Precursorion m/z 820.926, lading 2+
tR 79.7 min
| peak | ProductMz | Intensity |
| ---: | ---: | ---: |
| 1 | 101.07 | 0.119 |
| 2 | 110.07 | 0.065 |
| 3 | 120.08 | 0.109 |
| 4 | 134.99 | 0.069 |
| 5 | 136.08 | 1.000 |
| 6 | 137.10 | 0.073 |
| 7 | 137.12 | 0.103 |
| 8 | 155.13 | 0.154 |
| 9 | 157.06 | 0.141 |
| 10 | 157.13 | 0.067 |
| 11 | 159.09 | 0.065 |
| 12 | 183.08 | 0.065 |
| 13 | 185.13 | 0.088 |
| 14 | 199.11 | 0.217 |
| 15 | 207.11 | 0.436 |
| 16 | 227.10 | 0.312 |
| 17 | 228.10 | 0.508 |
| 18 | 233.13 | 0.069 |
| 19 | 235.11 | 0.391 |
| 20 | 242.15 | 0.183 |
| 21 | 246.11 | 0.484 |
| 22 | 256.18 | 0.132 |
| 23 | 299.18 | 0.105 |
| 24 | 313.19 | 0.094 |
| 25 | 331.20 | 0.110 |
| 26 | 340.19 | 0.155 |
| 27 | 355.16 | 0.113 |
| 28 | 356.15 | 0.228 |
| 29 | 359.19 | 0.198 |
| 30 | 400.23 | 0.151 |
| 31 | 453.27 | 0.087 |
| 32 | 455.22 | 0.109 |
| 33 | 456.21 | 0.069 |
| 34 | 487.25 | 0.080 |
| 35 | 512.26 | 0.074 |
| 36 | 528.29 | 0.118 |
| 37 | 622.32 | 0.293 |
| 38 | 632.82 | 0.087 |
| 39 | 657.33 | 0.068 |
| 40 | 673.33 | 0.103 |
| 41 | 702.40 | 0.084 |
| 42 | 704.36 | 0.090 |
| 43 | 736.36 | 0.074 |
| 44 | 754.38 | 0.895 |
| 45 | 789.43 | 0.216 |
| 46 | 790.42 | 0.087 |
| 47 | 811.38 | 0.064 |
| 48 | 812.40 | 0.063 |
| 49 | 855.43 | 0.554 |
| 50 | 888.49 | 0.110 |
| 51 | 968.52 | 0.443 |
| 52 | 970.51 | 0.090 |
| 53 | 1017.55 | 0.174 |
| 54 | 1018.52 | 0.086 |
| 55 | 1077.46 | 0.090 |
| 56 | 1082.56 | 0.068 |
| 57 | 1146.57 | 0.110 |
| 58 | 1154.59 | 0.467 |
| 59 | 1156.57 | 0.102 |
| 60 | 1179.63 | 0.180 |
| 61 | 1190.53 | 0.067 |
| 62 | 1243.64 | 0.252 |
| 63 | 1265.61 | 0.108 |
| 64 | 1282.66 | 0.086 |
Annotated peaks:
754.38,y(7)
855.43,y(8)
228.10,b(3)-H2O
246.11,b(3)
1154.59,y(10)
968.52,y(9)
227.10,PE internal
199.11,TP internal
359.19,b(4)
242.15,LQ internal
155.13,y(1)
400.23,y(4)
157.06,b(2)-H2O
101.07,imm(Q)
528.29,y(5)
355.16,PEQ internal
331.20,a(4)
1265.61,y(11)-NH3
299.18,y(3)
137.12,y(1)-H2O
673.33,b(6)
313.19,ALQ internal
185.13,AL internal
632.82,y(11)-H2O 2+
1282.66,y(11)
487.25,b(5)
456.21,TPEQ internal
657.33,y(6)
157.13,AL-CO internal
159.09,imm(W)
812.40,p-NH3 2+
Proposed peptide: SSALQWLTPEQTSGK[Label:13C(6)15N(2)] - confident
Mods: a heavy SILAC label on K15
Chemical formula: C65[13C]6H113N17[15N]2O25
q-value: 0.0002
Protein match: Leukotriene A-4 hydrolase (LTA4H, P09960)
Location: 113-127
Organism: Homo sapiens
Neutral mass: 1639.837 Da
Residues the ladder does not order: S1-A3, S13-G14

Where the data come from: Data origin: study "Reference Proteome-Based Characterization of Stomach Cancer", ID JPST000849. Taxonomy: Homo sapiens. Quantitative proteomic characterization of stomach (gastric) cancer cell lines using a SILAC-labelled reference proteome as an internal standard. Several gastric cancer cell lines (SNU-1, SNU-5, SNU-16, MKN-45, MKN-74) were analysed with replicates and peptide fractionation. Recorded for this sample: strain: SNU-16; material: cells; health: stomach cancer; fraction: fraction 6. Digestion: trypsin. The instrument in this experiment was Q Exactive; ions were fragmented by HCD.